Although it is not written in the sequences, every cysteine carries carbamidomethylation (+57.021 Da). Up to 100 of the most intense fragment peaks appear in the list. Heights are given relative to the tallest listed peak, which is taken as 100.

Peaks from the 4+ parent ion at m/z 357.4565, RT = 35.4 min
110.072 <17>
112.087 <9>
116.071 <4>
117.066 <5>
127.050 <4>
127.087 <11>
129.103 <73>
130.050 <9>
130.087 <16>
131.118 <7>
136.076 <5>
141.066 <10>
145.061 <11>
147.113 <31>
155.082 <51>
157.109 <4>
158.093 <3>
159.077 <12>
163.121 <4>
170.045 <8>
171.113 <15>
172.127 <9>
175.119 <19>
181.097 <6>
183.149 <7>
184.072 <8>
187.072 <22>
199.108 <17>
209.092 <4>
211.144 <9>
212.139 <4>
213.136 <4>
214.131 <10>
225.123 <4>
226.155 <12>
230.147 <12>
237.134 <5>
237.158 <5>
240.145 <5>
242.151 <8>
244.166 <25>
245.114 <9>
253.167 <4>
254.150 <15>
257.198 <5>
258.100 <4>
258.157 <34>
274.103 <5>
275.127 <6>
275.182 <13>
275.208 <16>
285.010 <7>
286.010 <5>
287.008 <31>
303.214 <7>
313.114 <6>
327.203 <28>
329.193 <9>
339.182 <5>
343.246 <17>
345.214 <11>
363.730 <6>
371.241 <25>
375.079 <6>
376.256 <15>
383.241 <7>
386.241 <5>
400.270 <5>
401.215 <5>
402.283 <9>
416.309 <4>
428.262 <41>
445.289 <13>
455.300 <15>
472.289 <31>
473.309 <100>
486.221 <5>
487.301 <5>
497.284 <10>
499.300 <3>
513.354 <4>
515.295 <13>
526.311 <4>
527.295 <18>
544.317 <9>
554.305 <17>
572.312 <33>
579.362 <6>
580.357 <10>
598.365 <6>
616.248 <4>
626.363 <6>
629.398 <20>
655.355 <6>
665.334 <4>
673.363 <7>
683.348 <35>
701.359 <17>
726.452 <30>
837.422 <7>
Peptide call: RTIGSGEPGVPTKK - firm
PTMs: none
Intensity explained: 50%
From protein: RNA-binding protein 26 (RBM26, Q5T8P6)
Species: Homo sapiens
Peak annotations:
112.087  imm R-NH3
129.103  y1-H2O
130.087  y1-NH3
147.113  y1
237.158  y4 2+
240.145  b2-H2O
254.150  PGV internal
257.198  y2-H2O
258.157  b2
274.103  SGE internal
275.208  y2
327.203  PTK internal
343.246  a3
363.730  y7 2+
371.241  b3
376.256  y3
400.270  a4
428.262  b4
455.300  y4-H2O
473.309  y4
487.301  a5
497.284  b5-H2O
515.295  b5
554.305  b6-H2O
572.312  b6
629.398  y6
673.363  a7
683.348  b7-H2O
701.359  b7
726.452  y7
837.422  b9-H2O

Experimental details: The sample is from Homo sapiens. Recorded for this sample: strain: HEK293T; material: cells; method: Q Exactive, data-dependent MS/MS. The protein sample was treated with trypsin for digestion. The fragmentation method was HCD.